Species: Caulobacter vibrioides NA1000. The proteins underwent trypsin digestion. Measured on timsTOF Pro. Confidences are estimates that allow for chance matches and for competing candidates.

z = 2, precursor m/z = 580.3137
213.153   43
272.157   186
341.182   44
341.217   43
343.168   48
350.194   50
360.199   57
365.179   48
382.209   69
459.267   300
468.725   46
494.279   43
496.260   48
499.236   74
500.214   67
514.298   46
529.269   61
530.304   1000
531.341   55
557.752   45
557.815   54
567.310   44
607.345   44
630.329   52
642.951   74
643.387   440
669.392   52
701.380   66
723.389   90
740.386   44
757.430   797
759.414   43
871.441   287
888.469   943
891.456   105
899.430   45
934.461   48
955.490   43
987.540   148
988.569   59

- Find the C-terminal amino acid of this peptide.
  Arginine, symbol R.

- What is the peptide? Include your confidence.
  TAVMNLAVNAR
Estimated confidence: confident, 99%

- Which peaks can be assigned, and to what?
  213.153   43 ?
272.157   186 b3
341.182   44 ?
341.217   43 ?
343.168   48 y3-NH3
350.194   50 ?
360.199   57 y3
365.179   48 ?
382.209   69 ?
459.267   300 y4
468.725   46 ?
494.279   43 ?
496.260   48 ?
499.236   74 b5-H2O
500.214   67 b5-NH3
514.298   46 ?
529.269   61 ?
530.304   1000 y5
531.341   55 ?
557.752   45 ?
557.815   54 ?
567.310   44 ?
607.345   44 ?
630.329   52 b6
642.951   74 ?
643.387   440 y6
669.392   52 ?
701.380   66 ?
723.389   90 ?
740.386   44 ?
757.430   797 y7
759.414   43 ?
871.441   287 y8-NH3
888.469   943 y8
891.456   105 ?
899.430   45 ?
934.461   48 ?
955.490   43 ?
987.540   148 y9
988.569   59 ?